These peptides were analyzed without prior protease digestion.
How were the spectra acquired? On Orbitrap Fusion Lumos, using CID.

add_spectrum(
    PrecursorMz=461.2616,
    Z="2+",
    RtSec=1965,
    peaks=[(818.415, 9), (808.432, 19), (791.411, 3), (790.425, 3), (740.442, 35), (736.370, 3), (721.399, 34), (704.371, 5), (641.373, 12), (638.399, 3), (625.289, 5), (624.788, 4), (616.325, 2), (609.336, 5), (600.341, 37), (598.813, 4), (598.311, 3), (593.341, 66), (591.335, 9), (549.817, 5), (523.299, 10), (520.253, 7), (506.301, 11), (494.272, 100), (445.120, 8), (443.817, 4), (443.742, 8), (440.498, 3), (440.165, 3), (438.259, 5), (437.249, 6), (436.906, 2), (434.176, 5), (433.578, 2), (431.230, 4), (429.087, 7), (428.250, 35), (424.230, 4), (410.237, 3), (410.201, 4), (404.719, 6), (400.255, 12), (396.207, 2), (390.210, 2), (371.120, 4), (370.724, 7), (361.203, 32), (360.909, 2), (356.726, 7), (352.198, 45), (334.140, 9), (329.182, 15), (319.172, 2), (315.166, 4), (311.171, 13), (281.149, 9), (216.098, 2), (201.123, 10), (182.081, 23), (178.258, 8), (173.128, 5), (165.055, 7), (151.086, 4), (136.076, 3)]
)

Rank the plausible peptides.
1. ISQVGRVY 99%

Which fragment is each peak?
imm. Y = 136.076, a2+ = 173.128, y1+ = 182.081, b2+ = 201.123, internal SQ = 216.098, y2+ = 281.149, b3-H2O+ = 311.171, internal SQV = 315.166, b3+ = 329.182, y6++ = 361.203, b7++ = 370.724, y7-NH3++ = 396.207, a4+ = 400.255, y7++ = 404.719, b4-H2O+ = 410.237, b4+ = 428.250, y3+ = 437.249, y4+ = 494.272, y5+ = 593.341, b6+ = 641.373, y6-NH3+ = 704.371, y6+ = 721.399, b7+ = 740.442, y7-H2O+ = 790.425, y7-NH3+ = 791.411, y7+ = 808.432

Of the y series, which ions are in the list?
y1, y2, y3, y4, y5, y6 and y7.